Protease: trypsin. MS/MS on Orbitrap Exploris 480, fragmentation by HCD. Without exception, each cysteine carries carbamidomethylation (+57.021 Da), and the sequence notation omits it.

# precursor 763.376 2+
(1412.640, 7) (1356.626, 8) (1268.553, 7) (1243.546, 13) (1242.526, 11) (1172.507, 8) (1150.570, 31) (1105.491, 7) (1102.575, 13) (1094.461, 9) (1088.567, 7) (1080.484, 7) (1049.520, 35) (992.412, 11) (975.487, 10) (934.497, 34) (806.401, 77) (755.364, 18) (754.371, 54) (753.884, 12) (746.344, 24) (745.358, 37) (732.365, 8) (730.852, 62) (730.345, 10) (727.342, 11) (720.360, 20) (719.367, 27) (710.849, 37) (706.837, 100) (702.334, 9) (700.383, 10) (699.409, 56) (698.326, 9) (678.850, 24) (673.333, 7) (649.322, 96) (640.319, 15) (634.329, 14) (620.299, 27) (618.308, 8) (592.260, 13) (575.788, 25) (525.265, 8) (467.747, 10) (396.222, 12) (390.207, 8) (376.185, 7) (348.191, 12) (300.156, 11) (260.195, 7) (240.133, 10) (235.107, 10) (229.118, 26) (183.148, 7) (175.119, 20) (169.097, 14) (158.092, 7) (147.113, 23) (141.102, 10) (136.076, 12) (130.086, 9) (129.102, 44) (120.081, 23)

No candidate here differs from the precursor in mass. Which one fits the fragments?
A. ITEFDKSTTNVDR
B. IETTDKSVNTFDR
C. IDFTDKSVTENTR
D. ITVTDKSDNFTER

C. A count of matched b and y ions gives 3 for A, 4 for B, 17 for C and 3 for D.

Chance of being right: 99%
Fragment matches: 175.119: y(1), 390.207: y(3), 620.299: y(5), 719.367: y(6), 806.401: y(7), 934.497: y(8), 467.747: y(8)++, 1049.520: y(9), 525.265: y(9)++, 1150.570: y(10), 575.788: y(10)++, 649.322: y(11)++, 706.837: y(12)++, 229.118: b(2), 376.185: b(3), 592.260: b(5), 720.360: b(6), 158.092: y(1)-NH3, 640.319: y(11)-H2O++, 698.326: y(12)-NH3++, 348.191: a(3), 754.371: precursor-H2O++, 120.081: F immonium